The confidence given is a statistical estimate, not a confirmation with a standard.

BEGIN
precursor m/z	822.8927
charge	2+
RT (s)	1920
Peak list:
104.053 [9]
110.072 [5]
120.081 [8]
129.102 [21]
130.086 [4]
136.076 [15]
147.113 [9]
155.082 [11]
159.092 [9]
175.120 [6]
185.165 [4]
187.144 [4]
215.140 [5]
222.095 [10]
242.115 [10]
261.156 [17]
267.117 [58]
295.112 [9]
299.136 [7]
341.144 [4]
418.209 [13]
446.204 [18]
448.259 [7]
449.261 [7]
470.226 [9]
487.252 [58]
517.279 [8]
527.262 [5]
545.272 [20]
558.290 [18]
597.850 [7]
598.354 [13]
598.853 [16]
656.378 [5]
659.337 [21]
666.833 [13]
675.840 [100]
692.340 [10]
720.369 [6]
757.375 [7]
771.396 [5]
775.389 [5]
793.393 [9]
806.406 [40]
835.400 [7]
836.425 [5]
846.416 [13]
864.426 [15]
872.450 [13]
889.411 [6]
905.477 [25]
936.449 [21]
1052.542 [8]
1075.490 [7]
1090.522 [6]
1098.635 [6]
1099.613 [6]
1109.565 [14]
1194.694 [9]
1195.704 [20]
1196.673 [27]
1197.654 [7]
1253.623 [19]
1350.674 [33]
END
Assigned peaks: y1+ +K at 147.11, y2+ +N at 261.16, y4+ +PE at 487.25, y5+ +A at 558.29, y6+ +T at 659.34, y7+ +F at 806.41, y8+ +V at 905.48, y9+ +F at 1052.54, y10+ +G at 1109.57, y12+ +GS at 1253.62, y13+ +P at 1350.67, y13++ at 675.84, y14++ +Y at 757.38, b2+ +MY at 295.11, y1-H2O+ at 129.10, y1-NH3+ at 130.09, y4-NH3+ at 470.23, y13-H2O++ at 666.83, a2+ at 267.12, int(PG) at 155.08, int(PGS) at 242.12, int(PGSG) at 299.14, int(PEN) at 341.14, int(PGSGF) at 446.20, int(PGSGFV) at 545.27, imm. M at 104.05, imm. F at 120.08, imm. Y at 136.08
Rank 1: MYPGSGFVFTAPENK
Est. probability: 0.99
Next best: nothing close
Modifications: none; Calculated mass: 1643.7654 Da; Matched intensity: 64%; Organism: Methanococcus maripaludis; Order taken from the database: G4-S5, P12-E13

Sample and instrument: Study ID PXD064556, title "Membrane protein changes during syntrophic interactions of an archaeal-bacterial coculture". The study's record names Nitratidesulfovibrio vulgaris str. Hildenborough and Methanococcus maripaludis S2. The sample: treatment: monoculture; material: whole cells; medium: CCMA medium, anaerobic, 37 °C; time: stationary phase. Proteolysis was carried out with trypsin. The mass spectrometer used was Orbitrap Exploris 480, with HCD as the fragmentation method.